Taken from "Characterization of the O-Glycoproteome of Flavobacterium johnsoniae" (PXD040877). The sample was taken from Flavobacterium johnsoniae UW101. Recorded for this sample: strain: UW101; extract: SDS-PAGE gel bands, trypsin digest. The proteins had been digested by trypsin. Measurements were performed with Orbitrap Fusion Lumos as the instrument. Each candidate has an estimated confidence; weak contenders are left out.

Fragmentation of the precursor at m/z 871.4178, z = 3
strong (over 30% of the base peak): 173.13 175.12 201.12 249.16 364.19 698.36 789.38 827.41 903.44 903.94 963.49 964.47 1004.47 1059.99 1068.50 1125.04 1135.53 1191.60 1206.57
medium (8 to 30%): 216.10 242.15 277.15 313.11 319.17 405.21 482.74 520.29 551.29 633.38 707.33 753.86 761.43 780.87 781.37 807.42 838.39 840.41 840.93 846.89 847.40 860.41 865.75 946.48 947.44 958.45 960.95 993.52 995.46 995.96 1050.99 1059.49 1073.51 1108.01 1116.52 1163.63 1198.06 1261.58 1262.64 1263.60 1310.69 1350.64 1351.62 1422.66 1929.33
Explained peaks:
175.12,y1 +R
753.86,y12^2
789.38,y13^2 +A
846.89,y14^2 +D
903.44,y15^2 +L
960.95,y16^2 +D
1004.47,y17^2 +S
1068.50,y18^2 +Q
1125.04,y19^2 +I
1206.57,y20^2 +Y
201.12,b2 +TV
364.19,b3 +Y
780.87,y13-NH3^2
995.96,y17-NH3^2
1059.49,y18-H2O^2
1059.99,y18-NH3^2
1116.52,y19-NH3^2
1198.06,y20-NH3^2
173.13,a2
865.75,parent-NH3^3
216.10,int(QS)
242.15,int(IQ)
249.16,int(YI-CO)
277.15,int(YI)
405.21,int(YIQ)
781.37,y13-NH3^2 iso1
847.40,y14^2 iso1
903.94,y15^2 iso1
Sequence: TVYIQSDLDASQGNHEFTFQRR (confidence 90%)
Modifications: none
Formula: C113H170N34O38
Calculated mass: 2611.2415 Da
Mass error: -3.8 ppm
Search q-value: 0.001
Stretches of unproven order: T1-V2, S11-R21